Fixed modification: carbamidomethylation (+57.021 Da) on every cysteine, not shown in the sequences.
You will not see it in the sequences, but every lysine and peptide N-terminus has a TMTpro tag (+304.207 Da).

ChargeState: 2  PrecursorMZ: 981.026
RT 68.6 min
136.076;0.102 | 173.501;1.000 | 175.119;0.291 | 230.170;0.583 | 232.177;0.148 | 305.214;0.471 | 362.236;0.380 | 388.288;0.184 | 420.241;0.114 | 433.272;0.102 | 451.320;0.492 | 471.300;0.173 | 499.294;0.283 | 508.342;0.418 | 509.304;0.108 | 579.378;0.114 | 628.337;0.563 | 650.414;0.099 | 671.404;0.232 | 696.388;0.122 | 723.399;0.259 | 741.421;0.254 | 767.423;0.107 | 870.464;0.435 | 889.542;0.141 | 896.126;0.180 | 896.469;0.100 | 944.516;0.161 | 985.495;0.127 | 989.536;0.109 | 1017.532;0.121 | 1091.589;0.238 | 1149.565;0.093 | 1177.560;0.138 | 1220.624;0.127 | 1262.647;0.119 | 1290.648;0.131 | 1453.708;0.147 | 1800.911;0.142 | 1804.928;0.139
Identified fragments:
451.32	y1 +K
508.34	y2 +G
671.40	y3 +Y
944.52	y5 +CL
1091.59	y6 +F
1220.62	y7 +E
362.24	b1 +G
499.29	b2 +H
628.34	b3 +E
741.42	b4 +L
870.46	b5 +E
1017.53	b6 +F
1177.56	b7 +C
1290.65	b8 +L
1453.71	b9 +Y
471.30	a2
989.54	a6
1149.57	a7
1262.65	a8
136.08	imm(Y)
305.21	tag ion
Assignment: GHELEFCLYGK (prob. 0.99)
Calculated monoisotopic mass: 1960.0374 Da | Bond coverage: 10 of 10 | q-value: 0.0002 | From protein: Sortilin (Sort1, O54861) | Precursor neutral mass: 1960.037 Da | Residues the ladder does not order: none

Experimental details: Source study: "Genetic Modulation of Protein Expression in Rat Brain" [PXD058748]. This one is from Rattus norvegicus. Digestion was done with trypsin. For these measurements the instrument was Orbitrap Fusion and fragmentation was done by HCD.